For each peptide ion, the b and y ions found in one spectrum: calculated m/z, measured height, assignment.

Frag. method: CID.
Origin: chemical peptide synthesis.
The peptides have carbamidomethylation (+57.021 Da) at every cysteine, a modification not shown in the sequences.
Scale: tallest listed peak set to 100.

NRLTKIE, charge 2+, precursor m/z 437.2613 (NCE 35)
```text
148.060(10%) [y1];
243.145(2%) [b4^2];
261.145(24%) [y2];
271.151(4%) [b2];
307.193(3%) [b5^2];
363.735(100%) [b6^2];
380.240(2%) [y6^2];
384.235(4%) [b3];
389.239(3%) [y3];
485.283(13%) [b4];
490.287(2%) [y4];
603.371(3%) [y5];
613.378(67%) [b5];
726.462(13%) [b6]
```

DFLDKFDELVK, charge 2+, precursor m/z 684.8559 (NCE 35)
```text
246.181(5%) [y2];
263.103(17%) [b2];
359.265(7%) [y3];
376.187(5%) [b3];
439.753(6%) [y7^2];
488.308(24%) [y4];
491.214(8%) [b4];
497.266(8%) [y8^2];
505.727(2%) [b8^2];
553.808(40%) [y9^2];
562.269(1%) [b9^2];
603.335(12%) [y5];
619.309(5%) [b5];
627.342(100%) [y10^2];
750.403(41%) [y6];
766.377(8%) [b6];
878.498(33%) [y7];
881.404(22%) [b7];
993.525(44%) [y8];
1010.447(13%) [b8];
1106.609(14%) [y9];
1123.531(16%) [b9];
1222.599(16%) [b10]
```

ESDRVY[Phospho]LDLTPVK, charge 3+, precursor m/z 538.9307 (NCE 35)
```text
217.082(5%) [b2];
222.644(2%) [y4^2];
244.609(3%) [b4^2];
246.181(5%) [y2];
279.186(6%) [y5^2];
294.143(3%) [b5^2];
332.109(2%) [b3];
336.700(10%) [y6^2];
343.234(43%) [y3];
393.242(45%) [y7^2];
415.658(12%) [b6^2];
444.282(74%) [y4];
472.200(48%) [b7^2];
488.210(8%) [b4];
514.757(27%) [y8^2];
529.713(97%) [b8^2];
557.366(52%) [y5];
564.291(10%) [y9^2];
586.255(9%) [b9^2];
587.278(4%) [b5];
636.779(2%) [b10^2];
642.342(8%) [y10^2];
672.393(100%) [y6];
685.305(3%) [b11^2];
699.855(16%) [y11^2];
743.371(9%) [y12^2];
785.477(81%) [y7];
830.308(8%) [b6];
1028.506(19%) [y8];
1058.419(1%) [b8]
```

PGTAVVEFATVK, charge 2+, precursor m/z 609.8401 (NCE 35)
```text
246.181(2%) [y2];
256.129(11%) [b3];
327.166(20%) [b4];
347.229(8%) [y3];
418.266(6%) [y4];
426.235(26%) [b5];
446.761(1%) [y8^2];
482.279(3%) [y9^2];
525.303(14%) [b6];
561.314(1%) [y11^2];
565.334(21%) [y5];
654.346(6%) [b7];
694.377(37%) [y6];
793.445(100%) [y7];
801.414(4%) [b8];
872.451(5%) [b9];
892.514(48%) [y8];
963.551(19%) [y9];
973.499(3%) [b10];
1064.599(13%) [y10];
1072.567(3%) [b11];
1121.620(11%) [y11]
```

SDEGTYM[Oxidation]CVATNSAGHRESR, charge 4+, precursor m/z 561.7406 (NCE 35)
```text
175.119(5%) [y1];
203.066(19%) [b2];
262.151(9%) [y2];
332.109(10%) [b3];
342.680(1%) [y5^2];
371.191(4%) [y6^2];
372.183(4%) [y10^3];
389.130(3%) [b4];
391.194(3%) [y3];
395.862(4%) [y11^3];
406.710(3%) [y7^2];
428.885(5%) [y12^3];
450.226(6%) [y8^2];
482.229(8%) [y13^3];
490.178(14%) [b5];
507.247(34%) [y9^2];
531.240(25%) [y14^3];
547.295(5%) [y4];
585.595(46%) [y15^3];
593.290(69%) [y11^2];
618.590(1%) [b17^3];
619.277(20%) [y16^3];
638.284(96%) [y17^3];
642.824(18%) [y12^2];
653.241(6%) [b6];
661.604(2%) [b18^3];
681.299(100%) [y18^3];
684.354(2%) [y5];
719.641(21%) [y19^3];
722.839(29%) [y13^2];
741.375(4%) [y6];
796.357(6%) [y14^2];
800.277(4%) [b7];
877.888(2%) [y15^2];
960.307(5%) [b8];
1059.376(1%) [b9]
```

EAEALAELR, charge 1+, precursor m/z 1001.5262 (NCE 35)
```text
288.203(13%) [y2];
330.130(1%) [b3];
401.167(3%) [b4];
417.246(1%) [y3];
488.283(4%) [y4];
514.251(5%) [b5];
585.288(9%) [b6];
601.367(9%) [y5];
672.404(100%) [y6];
714.330(10%) [b7];
801.446(7%) [y7];
827.415(5%) [b8];
872.484(70%) [y8]
```

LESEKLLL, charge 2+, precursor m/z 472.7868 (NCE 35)
```text
243.134(44%) [b2];
243.686(4%) [y4^2];
245.186(50%) [y2];
330.166(7%) [b3];
350.697(3%) [b6^2];
358.270(1%) [y3];
407.239(10%) [b7^2];
416.245(2%) [y7^2];
459.209(3%) [b4];
486.365(3%) [y4];
587.304(2%) [b5];
615.408(7%) [y5];
700.388(9%) [b6];
702.440(100%) [y6];
813.472(29%) [b7];
831.482(5%) [y7]
```

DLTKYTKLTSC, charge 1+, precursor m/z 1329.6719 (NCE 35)
```text
458.261(4%) [b4];
608.307(14%) [y5];
621.324(20%) [b5];
709.355(20%) [y6];
722.372(20%) [b6];
850.467(34%) [b7];
872.418(23%) [y7];
963.551(100%) [b8];
1000.513(13%) [y8];
1064.599(89%) [b9];
1101.561(12%) [y9];
1151.631(85%) [b10];
1214.645(43%) [y10]
```

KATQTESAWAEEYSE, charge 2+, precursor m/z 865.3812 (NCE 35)
```text
373.688(2%) [b7^2];
398.156(19%) [y3];
409.206(1%) [b8^2];
429.246(6%) [b4];
502.246(2%) [b9^2];
527.198(18%) [y4];
530.293(7%) [b5];
537.764(2%) [b10^2];
602.286(5%) [b11^2];
656.241(27%) [y5];
659.336(33%) [b6];
666.807(31%) [b12^2];
727.278(72%) [y6];
746.368(18%) [b7];
748.339(43%) [b13^2];
791.855(67%) [b14^2];
817.405(68%) [b8];
913.357(52%) [y7];
984.395(14%) [y8];
1003.484(100%) [b9];
1071.427(21%) [y9];
1074.521(57%) [b10];
1200.469(15%) [y10];
1203.564(58%) [b11];
1301.517(9%) [y11];
1332.607(57%) [b12];
1429.575(2%) [y12];
1495.670(25%) [b13];
1530.623(5%) [y13]
```

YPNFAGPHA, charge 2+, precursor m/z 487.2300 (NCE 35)
```text
227.114(7%) [y2];
261.123(11%) [b2];
324.167(3%) [y3];
357.172(3%) [y7^2];
375.166(4%) [b3];
381.188(16%) [y4];
405.698(100%) [y8^2];
442.706(53%) [b8^2];
452.225(45%) [y5];
522.235(7%) [b4];
593.272(7%) [b5];
599.294(14%) [y6];
650.293(2%) [b6];
713.337(36%) [y7];
747.346(11%) [b7];
810.389(11%) [y8]
```

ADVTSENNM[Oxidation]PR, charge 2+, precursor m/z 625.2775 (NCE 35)
```text
272.172(65%) [y2];
286.140(13%) [b3];
387.187(33%) [b4];
388.671(5%) [y6^2];
419.207(24%) [y3];
432.187(4%) [y7^2];
474.219(16%) [b5];
482.711(46%) [y8^2];
532.245(60%) [y9^2];
533.250(27%) [y4];
589.759(10%) [y10^2];
603.262(20%) [b6];
647.293(55%) [y5];
717.305(10%) [b7];
776.336(47%) [y6];
831.348(13%) [b8];
863.368(100%) [y7];
964.415(60%) [y8];
978.383(54%) [b9];
1063.484(2%) [y9];
1075.436(1%) [b10]
```

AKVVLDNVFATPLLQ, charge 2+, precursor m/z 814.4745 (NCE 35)
```text
260.160(3%) [y2];
398.276(3%) [b4];
470.297(41%) [y4];
511.360(5%) [b5];
571.345(23%) [y5];
626.387(9%) [b6];
628.356(4%) [b12^2];
642.382(12%) [y6];
684.898(20%) [b13^2];
740.430(16%) [b7];
741.440(55%) [b14^2];
789.451(17%) [y7];
839.499(26%) [b8];
888.519(3%) [y8];
986.567(22%) [b9];
1002.562(3%) [y9];
1057.604(40%) [b10];
1117.589(3%) [y10];
1158.652(100%) [b11];
1230.673(5%) [y11];
1329.741(1%) [y12];
1368.789(14%) [b13];
1481.873(12%) [b14]
```

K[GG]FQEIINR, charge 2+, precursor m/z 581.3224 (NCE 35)
```text
175.119(3%) [y1];
289.162(31%) [y2];
390.214(34%) [b2];
402.246(62%) [y3];
515.330(37%) [y4];
518.272(24%) [b3];
644.373(46%) [y5];
647.315(13%) [b4];
760.399(35%) [b5];
772.431(100%) [y6];
873.483(32%) [b6];
919.500(15%) [y7];
987.526(8%) [b7]
```

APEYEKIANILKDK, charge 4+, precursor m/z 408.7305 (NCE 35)
```text
305.527(1%) [y8^3];
390.235(2%) [y3];
391.240(83%) [y10^3];
445.594(3%) [y11^3];
457.787(3%) [y8^2];
488.608(4%) [y12^3];
495.936(5%) [b13^3];
503.319(2%) [y4];
508.756(2%) [b9^2];
520.959(100%) [y13^3];
667.888(3%) [y11^2]
```